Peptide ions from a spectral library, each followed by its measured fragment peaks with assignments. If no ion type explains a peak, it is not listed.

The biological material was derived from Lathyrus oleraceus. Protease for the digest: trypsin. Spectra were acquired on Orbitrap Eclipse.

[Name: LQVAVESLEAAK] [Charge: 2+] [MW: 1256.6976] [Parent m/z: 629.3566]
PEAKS
(129.102; 7) y1-H2O+
(143.118; 5) int VA-CO
(147.113; 6) y1+
(171.113; 7) int VA
(200.139; 5) y2-H2O+
(225.124; 26) b2-NH3+
(242.150; 100) b2+
(289.188; 10) y3+
(341.219; 22) b3+
(400.221; 5) y4-H2O+
(412.256; 8) b4+
(418.231; 11) y4+
(531.316; 5) y5+
(563.811; 14) y11-H2O++
(618.348; 21) y6+
(747.391; 39) y7+
(846.459; 38) y8+
(917.495; 82) y9+
(1016.565; 100) y10+
(1127.595; 8) y11-NH3+
//
ID confidence: 99%

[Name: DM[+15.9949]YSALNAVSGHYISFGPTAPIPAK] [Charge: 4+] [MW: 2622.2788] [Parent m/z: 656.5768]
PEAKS
(120.081; 31) F immonium
(129.102; 9) y1-H2O+
(136.076; 13) Y immonium
(147.113; 11) y1+
(171.113; 6) int AV
(199.071; 7) b2-CH4SO+
(218.150; 8) y2+
(263.070; 39) b2+
(263.174; 8) y5++
(282.120; 5) int SGH
(297.192; 6) y3-H2O+
(315.203; 100) y3+
(397.742; 25) y8++
(426.133; 14) b3+
(445.183; 8) int SGHY
(495.154; 7) b4-H2O+
(513.166; 5) b4+
(525.339; 51) y5+
(566.191; 12) b5-H2O+
(584.201; 7) b5+
(596.376; 22) y6+
(697.285; 8) b6+
(697.422; 22) y7+
(794.475; 21) y8+
(851.494; 14) y9+
(882.364; 9) b8+
(955.496; 9) y19-NH3++
//
ID confidence: 99%